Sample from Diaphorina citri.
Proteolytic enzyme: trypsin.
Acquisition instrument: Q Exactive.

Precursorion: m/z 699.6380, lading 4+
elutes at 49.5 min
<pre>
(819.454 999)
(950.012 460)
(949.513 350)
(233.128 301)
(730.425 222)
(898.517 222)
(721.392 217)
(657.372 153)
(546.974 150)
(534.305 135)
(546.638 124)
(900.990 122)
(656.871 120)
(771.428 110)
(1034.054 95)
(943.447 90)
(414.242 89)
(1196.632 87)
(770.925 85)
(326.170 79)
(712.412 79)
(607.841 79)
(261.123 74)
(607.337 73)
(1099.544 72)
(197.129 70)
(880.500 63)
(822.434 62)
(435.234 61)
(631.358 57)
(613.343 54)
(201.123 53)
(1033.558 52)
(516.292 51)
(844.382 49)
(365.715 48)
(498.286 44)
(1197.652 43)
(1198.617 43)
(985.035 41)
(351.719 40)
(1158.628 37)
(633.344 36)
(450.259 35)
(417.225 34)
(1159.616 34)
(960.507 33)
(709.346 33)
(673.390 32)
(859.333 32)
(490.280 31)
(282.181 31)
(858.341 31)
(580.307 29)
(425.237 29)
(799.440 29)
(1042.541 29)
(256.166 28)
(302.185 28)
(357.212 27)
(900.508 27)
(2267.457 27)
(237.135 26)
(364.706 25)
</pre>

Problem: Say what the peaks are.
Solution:
ion	m/z
b2	197.13
int VT	201.12
int PY-CO	233.13
int VH	237.14
int PY	261.12
int PVE	326.17
b7++	365.72
b8++	414.24
int RPY	417.23
int PVEV	425.24
int PVHT	435.23
b10++	498.29
b5-H2O	516.29
b5	534.31
y14+++	546.64
y14+++ M+1	546.97
y10++	607.34
y10++ M+1	607.84
b6-H2O	613.34
b6	631.36
y16+++	633.34
y11++	656.87
y11++ M+1	657.37
b7-H2O	712.41
y12++	721.39
b7	730.43
y13++	770.93
y13++ M+1	771.43
y14++	819.45
b9-H2O	880.50
b9	898.52
y15++	900.99
y16++	949.51
y16++ M+1	950.01
y8	960.51
y17++	985.04
y18++	1033.56
y18++ M+1	1034.05
b11	1158.63
y10-NH3	1196.63

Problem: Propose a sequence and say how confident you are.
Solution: {"VPVHTPVPAPYPVEVPRPYPVTVER": "99%"}

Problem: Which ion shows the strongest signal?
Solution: m/z 819.454: y14++, the last 14 residues (PVEVPRPYPVTVER), charge 2+.

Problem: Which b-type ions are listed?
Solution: b2, b5, b6, b7, b8, b9, b10 and b11.